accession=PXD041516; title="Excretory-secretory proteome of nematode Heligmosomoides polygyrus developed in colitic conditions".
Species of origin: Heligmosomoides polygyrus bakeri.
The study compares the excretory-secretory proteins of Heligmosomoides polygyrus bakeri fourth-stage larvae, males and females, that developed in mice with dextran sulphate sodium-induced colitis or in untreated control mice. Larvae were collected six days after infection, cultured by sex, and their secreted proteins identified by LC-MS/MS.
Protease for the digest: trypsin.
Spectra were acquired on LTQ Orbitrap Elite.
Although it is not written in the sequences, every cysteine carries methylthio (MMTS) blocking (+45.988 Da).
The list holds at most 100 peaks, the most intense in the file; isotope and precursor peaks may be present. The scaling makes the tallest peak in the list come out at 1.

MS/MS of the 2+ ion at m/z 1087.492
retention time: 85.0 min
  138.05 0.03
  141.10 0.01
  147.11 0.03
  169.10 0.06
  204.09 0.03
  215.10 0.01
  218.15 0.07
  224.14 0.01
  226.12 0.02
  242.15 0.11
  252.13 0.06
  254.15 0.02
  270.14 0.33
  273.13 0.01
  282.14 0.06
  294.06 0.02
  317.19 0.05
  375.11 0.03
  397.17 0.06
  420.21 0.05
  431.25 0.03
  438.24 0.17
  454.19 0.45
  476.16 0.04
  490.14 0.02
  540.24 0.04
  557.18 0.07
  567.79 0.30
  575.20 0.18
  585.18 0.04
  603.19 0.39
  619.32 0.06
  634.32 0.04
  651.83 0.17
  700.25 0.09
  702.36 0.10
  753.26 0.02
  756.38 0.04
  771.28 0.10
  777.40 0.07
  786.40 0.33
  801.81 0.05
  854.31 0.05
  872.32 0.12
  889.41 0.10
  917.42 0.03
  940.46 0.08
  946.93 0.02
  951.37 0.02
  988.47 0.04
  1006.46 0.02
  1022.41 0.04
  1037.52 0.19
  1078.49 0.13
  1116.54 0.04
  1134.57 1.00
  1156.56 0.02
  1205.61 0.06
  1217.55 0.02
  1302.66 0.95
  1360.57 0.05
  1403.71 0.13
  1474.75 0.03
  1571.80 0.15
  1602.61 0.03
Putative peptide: [Gln->pyro-Glu]-QAVDGCPATPAPPPSHGMNVAK
Estimated confidence: near certain, 99%
Other candidates: none close
Modifications: cyclisation to pyroglutamate on the N-terminus; Elemental formula: C92H144N26O29S3; Matched intensity: 87%; Protein: SCP domain-containing protein (HPBE_LOCUS7372, A0A3P7XCT8); Residues: 88-109; Protein's organism: Heligmosomoides polygyrus; Neutral mass: 2172.969 Da
Ions assigned:
141.10 internal-PA-CO
147.11 y1
169.10 internal-PA
215.10 internal-VD
218.15 y2
252.13 internal-PAT-H2O
254.15 a3
270.14 internal-PAT
282.14 b3
375.11 internal-GCPA
397.17 b4
438.24 internal-PATPA
454.19 b5
567.79 y11^2
575.20 a6
585.18 b6-H2O
603.19 b6
619.32 y6
651.83 y13^2
700.25 b7
702.36 y14^2
756.38 y7
771.28 b8
777.40 y16-H2O^2
786.40 y16^2
854.31 b9-H2O
872.32 b9
889.41 y18^2
940.46 y9
946.93 y19^2
951.37 b10-H2O
1022.41 b11-H2O
1037.52 y10
1078.49 prec-H2O^2
1134.57 y11
1205.61 y12
1302.66 y13
1403.71 y14
1474.75 y15
1571.80 y16